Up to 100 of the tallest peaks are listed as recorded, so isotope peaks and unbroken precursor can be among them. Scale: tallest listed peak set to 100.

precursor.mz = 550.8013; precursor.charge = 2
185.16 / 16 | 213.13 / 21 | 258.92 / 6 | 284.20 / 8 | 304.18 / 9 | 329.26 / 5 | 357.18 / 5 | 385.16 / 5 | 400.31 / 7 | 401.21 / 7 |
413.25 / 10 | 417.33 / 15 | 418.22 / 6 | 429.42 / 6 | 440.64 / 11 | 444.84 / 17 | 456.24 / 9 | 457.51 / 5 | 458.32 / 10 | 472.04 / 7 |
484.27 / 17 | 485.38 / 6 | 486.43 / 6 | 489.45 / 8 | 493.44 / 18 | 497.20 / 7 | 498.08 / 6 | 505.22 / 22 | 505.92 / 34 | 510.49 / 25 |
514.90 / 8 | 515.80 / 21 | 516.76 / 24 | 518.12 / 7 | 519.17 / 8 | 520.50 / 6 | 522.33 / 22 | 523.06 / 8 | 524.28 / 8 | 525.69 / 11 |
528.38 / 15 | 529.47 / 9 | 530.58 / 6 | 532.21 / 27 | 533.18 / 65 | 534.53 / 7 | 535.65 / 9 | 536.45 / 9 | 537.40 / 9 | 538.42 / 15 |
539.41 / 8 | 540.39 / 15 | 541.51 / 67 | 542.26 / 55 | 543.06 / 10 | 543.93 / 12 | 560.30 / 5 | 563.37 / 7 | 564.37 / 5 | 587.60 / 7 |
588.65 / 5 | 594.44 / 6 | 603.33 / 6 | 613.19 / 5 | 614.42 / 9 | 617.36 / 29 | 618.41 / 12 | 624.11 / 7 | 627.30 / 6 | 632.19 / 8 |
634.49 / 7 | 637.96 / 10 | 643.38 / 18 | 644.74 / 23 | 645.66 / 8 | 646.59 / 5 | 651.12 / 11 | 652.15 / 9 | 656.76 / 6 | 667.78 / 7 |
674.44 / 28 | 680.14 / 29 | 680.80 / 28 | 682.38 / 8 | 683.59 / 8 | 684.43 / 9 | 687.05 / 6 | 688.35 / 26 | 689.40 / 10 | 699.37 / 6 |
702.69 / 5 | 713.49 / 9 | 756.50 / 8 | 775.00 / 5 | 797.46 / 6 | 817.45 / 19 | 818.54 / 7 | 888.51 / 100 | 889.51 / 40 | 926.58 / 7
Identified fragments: 185.16 is a_2, 213.13 is b_2, 284.20 is b_3, 304.18 is y_2, 385.16 is a_4, 413.25 is b_4, 417.33 is y_3, 444.84 is y_8^2+, 484.27 is b_5, 485.38 is b_5 13C, 537.40 is b_6-H2O, 541.51 is prec-H2O^2+, 617.36 is y_5, 618.41 is y_5 13C, 684.43 is b_7, 688.35 is y_6, 689.40 is y_6 13C, 797.46 is b_8, 817.45 is y_7, 818.54 is y_7 13C, 888.51 is y_8, 889.51 is y_8 13C, 926.58 is b_9
Suggested sequence: LVAEAAELER
Estimated confidence: secure, 99%
Monoisotopic mass: 1099.5873 Da
Intensity explained: 34%
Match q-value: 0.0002
Species: Chlamydomonas reinhardtii
Precursor neutral mass: 1099.588 Da

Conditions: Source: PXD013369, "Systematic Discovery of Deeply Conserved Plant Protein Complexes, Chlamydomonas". Sample origin: Chlamydomonas reinhardtii. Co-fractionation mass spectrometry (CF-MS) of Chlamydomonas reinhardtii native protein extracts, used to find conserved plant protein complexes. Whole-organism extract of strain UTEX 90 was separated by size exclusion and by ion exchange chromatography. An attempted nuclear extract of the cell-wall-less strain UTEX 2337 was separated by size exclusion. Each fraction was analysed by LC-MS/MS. Native lysis (liquid N2 grinding, freeze-thaw, NP40 buffer, sonication) or CelLytic PN nuclear extraction; SEC (BioSep-SEC-s4000) or mixed-bed ion exchange (PolyWAX-PolyWAX-PolyCAT); trypsin digestion (SP3 or in solution); C18 desalting; 75 min topspeed CID LC-MS/MS on Orbitrap Fusion or Fusion Lumos. The sample: run type: fraction series; strain: UTEX 2337 (cell wall-less); material: whole cells; extract: nuclear extract (CelLytic PN kit); method: size exclusion fractionation (BioSep-SEC-s4000), Orbitrap Fusion; fraction: 27. The protein sample was treated with trypsin for digestion. Fragment masses are of low resolution, good to about 0.5 m/z.